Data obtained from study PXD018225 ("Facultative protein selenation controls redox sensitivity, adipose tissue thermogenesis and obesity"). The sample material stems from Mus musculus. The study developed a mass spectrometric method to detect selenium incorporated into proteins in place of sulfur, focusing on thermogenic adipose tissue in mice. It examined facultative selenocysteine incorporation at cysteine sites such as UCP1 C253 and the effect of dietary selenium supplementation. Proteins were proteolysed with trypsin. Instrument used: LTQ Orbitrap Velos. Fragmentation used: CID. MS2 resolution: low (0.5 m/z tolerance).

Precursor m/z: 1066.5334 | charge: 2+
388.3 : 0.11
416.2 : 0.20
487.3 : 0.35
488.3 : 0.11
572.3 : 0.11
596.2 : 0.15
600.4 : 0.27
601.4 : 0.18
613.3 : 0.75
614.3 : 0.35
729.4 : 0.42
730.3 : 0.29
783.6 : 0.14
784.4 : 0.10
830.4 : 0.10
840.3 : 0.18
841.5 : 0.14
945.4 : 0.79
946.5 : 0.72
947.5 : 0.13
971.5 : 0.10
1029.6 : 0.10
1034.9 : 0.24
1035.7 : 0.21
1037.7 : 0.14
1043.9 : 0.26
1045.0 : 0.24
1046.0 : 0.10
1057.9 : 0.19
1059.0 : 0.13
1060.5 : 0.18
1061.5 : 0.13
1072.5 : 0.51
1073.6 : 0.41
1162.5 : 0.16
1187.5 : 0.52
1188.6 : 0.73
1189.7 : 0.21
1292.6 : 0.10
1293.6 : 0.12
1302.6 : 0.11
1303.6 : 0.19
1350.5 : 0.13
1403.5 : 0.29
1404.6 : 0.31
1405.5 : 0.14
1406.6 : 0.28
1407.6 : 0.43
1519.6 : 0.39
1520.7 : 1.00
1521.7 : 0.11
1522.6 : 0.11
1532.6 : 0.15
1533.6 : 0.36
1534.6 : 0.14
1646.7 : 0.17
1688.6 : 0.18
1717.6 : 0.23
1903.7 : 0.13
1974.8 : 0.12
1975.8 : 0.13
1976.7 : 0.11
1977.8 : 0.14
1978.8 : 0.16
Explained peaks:
388.3,a2
416.2,b2
487.3,b3
488.3,b3 13C
572.3,a4
596.2,y6-NH3
600.4,b4
613.3,y6
614.3,y6 13C
729.4,b5
783.6,y8
830.4,b6
840.3,y9
945.4,b7
971.5,y10
1060.5,b8
1061.5,b8 13C
1072.5,y11
1073.6,y11 13C
1187.5,y12
1292.6,b10
1302.6,y13
1403.5,y14
1404.6,y14 13C
1406.6,b12
1519.6,b13
1532.6,y15
Candidate: [TMT6plex]-GEAIETDDTMGGIPAVNGR, near certain
Mods: a TMT 6/10/11-plex tag on the N-terminus | Calculated monoisotopic mass: 2131.0418 Da | Precursor mass error: +4.9 ppm | Explained intensity: 47% | Cleavages seen: 12 of 18 | Protein: Phosphatidylinositol 4-phosphate 5-kinase type-1 gamma (Pip5k1c, O70161) | Position in protein: 368-386 | Residues whose order the peaks leave open: G1-E2, P14-R19